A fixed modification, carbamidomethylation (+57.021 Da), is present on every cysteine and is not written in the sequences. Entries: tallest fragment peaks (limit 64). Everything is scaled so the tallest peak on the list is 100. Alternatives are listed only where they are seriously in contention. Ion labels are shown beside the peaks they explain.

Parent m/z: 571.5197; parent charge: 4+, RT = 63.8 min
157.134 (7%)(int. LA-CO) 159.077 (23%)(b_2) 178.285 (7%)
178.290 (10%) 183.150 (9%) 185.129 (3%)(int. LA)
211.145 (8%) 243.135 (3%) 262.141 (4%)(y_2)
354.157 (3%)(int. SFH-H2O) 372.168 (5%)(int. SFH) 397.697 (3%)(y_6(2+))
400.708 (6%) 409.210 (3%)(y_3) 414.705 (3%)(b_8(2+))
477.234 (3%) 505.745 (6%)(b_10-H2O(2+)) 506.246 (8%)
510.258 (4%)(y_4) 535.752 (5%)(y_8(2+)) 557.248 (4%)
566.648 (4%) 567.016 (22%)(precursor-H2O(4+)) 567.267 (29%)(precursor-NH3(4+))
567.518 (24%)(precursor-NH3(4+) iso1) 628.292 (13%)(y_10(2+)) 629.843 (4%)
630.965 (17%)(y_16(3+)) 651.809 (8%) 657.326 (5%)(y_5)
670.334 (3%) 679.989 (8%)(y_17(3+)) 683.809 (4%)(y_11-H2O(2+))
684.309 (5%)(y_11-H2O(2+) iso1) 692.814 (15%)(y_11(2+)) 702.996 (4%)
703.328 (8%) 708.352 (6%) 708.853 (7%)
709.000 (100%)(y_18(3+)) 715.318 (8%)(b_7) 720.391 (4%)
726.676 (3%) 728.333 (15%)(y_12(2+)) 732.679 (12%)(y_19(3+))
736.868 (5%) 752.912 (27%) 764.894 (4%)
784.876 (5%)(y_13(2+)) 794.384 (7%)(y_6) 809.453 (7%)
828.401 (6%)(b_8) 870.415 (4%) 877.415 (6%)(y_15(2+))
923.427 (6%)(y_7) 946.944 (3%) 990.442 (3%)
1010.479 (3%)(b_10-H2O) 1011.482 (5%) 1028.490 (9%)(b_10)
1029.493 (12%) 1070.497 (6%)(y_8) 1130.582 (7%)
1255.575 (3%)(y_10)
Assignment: SASFHGQLAENAFEHFTFDK
Posterior probability: 99%
Modifications: none
Formula: C104H143N27O32
Calculated mass: 2282.0392 Da
Precursor mass error: +4.6 ppm
Explained intensity: 68%
Protein's organism: Escherichia coli
Order not shown by the fragments: G6-Q7, N11-A12, D19-K20

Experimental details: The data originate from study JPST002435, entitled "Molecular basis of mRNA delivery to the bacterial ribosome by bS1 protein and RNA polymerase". The sample is from Escherichia coli. The protein sample was treated with trypsin for digestion. Tandem mass spectra were obtained on Orbitrap Fusion Lumos by means of HCD fragmentation.